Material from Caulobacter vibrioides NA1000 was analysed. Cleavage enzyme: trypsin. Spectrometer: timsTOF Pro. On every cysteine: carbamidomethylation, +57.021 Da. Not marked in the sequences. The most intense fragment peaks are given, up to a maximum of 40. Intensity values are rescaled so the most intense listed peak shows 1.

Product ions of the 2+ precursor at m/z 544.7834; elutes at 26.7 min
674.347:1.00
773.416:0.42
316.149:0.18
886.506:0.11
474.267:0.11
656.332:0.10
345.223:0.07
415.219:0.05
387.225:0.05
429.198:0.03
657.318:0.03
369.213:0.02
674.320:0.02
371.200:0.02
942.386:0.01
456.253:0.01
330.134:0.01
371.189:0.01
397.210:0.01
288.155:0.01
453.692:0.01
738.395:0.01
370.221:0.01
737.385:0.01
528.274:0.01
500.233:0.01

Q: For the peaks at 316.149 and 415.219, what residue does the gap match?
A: The peaks are 99.070 apart, matching valine (V) with residue mass 99.068.

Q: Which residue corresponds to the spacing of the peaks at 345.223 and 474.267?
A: The peaks are 129.044 apart, matching glutamate (E) with residue mass 129.043.

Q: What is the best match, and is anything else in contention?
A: SDLVEAEVAR
Posterior probability: 99%

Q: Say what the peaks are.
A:
m/z 288.155: a3
m/z 316.149: b3
m/z 345.223: y3
m/z 387.225: a4
m/z 397.210: b4-H2O
m/z 415.219: b4
m/z 429.198: int. VEAE
m/z 456.253: y4-H2O
m/z 474.267: y4
m/z 528.274: y5-NH3
m/z 656.332: y6-H2O
m/z 657.318: y6-NH3
m/z 674.347: y6
m/z 773.416: y7
m/z 886.506: y8

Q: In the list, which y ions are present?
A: y3, y4, y6, y7 and y8.

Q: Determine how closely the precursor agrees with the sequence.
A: The calculated m/z is 544.7828, so the error is +1.2 ppm.